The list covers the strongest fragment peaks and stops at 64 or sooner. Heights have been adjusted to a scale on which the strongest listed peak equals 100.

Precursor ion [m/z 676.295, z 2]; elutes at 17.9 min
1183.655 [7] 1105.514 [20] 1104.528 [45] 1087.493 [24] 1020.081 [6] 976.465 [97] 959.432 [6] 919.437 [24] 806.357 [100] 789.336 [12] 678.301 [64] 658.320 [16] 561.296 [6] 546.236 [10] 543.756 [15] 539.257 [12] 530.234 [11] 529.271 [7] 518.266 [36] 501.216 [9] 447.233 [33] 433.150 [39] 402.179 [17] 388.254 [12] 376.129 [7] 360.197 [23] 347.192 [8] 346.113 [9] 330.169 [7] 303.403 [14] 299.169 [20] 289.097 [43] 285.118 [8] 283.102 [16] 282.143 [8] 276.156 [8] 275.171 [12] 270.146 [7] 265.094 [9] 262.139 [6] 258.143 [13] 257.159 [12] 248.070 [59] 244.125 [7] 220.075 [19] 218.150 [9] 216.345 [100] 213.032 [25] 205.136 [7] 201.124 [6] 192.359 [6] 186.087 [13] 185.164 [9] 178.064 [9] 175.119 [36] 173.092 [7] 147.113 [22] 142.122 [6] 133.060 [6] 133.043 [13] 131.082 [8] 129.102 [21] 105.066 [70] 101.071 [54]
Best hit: SC(+57.02)QGIQC(+57.02)ASGQR (firm)
PTMs: carbamidomethylation on C2 and carbamidomethylation on C7 | Molecular formula: C50H86N20O20S2 | Calculated mass: 1350.5769 Da | Share of listed intensity explained: 59% | Cleavages seen: 9 of 11 | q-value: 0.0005 | Source protein: Mucin-2 (Fcgbp, E9Q9C6) | Position in protein: 27-38 | Organism: Mus musculus | Neutral mass: 1350.575 Da | Peptide ends: one end was not made by the enzyme | Residues whose order the peaks leave open: S1-C2, G10-Q11
What each peak is:
- 806.357: y7
- 976.465: y9
- 678.301: y6
- 248.070: b2
- 101.071: immonium Q
- 1104.528: y10
- 289.097: C(+57.02)Q internal
- 433.150: b4
- 175.119: y1
- 518.266: y5
- 447.233: y4
- 919.437: y8
- 1087.493: y10-NH3
- 360.197: y3
- 299.169: QGI internal
- 220.075: a2
- 402.179: IQC(+57.02) internal
- 543.756: y10-H2O(2+)
- 186.087: QG internal
- 133.043: immonium C(cam)
- 789.336: y7-NH3
- 546.236: b5
- 376.129: b3
- 959.432: y9-NH3

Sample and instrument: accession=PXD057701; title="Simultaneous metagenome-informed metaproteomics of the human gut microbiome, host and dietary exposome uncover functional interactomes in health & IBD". The study covers Homo sapiens and Mus musculus. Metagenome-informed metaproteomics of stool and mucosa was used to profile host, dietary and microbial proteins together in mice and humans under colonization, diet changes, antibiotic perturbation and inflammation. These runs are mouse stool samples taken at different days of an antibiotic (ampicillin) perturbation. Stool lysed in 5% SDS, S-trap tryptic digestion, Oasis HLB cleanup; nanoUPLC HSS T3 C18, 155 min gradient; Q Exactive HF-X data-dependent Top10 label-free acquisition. Proteolysis was carried out with trypsin. Fragmentation used: HCD.